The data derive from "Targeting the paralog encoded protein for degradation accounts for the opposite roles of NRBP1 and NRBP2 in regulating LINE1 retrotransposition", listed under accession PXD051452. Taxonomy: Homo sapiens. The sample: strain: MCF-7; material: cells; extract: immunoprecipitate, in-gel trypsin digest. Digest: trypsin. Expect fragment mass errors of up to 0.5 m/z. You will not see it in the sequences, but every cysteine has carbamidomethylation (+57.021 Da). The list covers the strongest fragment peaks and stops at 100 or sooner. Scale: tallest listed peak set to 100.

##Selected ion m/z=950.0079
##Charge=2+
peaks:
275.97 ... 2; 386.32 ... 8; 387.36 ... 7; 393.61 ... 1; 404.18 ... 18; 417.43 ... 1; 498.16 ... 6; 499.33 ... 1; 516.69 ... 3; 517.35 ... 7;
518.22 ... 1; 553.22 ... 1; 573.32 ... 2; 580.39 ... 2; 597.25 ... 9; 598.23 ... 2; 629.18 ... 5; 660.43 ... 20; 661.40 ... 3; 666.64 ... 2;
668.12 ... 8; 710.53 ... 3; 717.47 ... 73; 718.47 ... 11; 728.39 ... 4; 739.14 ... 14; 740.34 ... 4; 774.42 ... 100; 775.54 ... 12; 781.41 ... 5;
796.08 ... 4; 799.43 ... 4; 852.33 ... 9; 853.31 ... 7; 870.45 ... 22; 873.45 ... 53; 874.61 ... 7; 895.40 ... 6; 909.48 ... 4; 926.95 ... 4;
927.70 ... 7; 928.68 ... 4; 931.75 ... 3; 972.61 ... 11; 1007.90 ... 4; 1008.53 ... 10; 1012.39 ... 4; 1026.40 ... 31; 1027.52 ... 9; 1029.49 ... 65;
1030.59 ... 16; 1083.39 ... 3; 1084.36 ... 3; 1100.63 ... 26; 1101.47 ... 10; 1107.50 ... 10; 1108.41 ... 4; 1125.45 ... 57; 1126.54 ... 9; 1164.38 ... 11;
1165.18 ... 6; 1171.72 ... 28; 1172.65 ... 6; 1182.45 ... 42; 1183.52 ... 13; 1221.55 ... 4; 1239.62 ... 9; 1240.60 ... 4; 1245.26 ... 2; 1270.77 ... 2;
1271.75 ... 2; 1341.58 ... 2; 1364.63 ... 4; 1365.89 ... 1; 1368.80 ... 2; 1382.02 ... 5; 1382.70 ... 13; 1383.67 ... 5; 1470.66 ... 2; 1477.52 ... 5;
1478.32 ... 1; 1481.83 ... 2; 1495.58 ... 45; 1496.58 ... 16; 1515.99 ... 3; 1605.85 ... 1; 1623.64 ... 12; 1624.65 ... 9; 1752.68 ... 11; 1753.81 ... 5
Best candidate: LSVEEAVAAGVVGGE(me)IQEK, strong, 90%
Molecular formula: C82H139N21O30; Monoisotopic mass: 1897.9997 Da; Error: +0.8 ppm; Explained intensity: 86%; Backbone bonds with an ion: 15 of 18; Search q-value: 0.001; From protein: Epiplakin (EPPK1, P58107); Measured neutral mass: 1898.001 Da; Residues the ladder does not order: L1-E4
Marked peaks: y3-18 (386.32); y3 (404.18); y4 (517.35); y4 13C (518.22); b6 (629.18); y5 (660.43); y5 13C (661.40); b7-18 (710.53); y6 (717.47); y6 13C (718.47); b7 (728.39); y7 (774.42); y7 13C (775.54); b8-18 (781.41); b8 (799.43); b9-18 (852.33); b9 (870.45); y8 (873.45); y8 13C (874.61); b10-18 (909.48); b10 (927.70); b10 13C (928.68); y9 (972.61); b11-18 (1008.53); y10-17 (1012.39); b11 (1026.40); b11 13C (1027.52); y10 (1029.49); y10 13C (1030.59); y11 (1100.63); y11 13C (1101.47); b12-18 (1107.50); b12-18 13C (1108.41); b12 (1125.45); b12 13C (1126.54); y12 (1171.72); y12 13C (1172.65); b13 (1182.45); b13 13C (1183.52); b14-18 (1221.55); b14 (1239.62); b14 13C (1240.60); y13 (1270.77); y14 (1341.58); b15-18 (1364.63); b15 (1382.70); b15 13C (1383.67); y15 (1470.66); b16 (1495.58); b16 13C (1496.58); b17-18 (1605.85); b17 (1623.64); b17 13C (1624.65); b18 (1752.68); b18 13C (1753.81)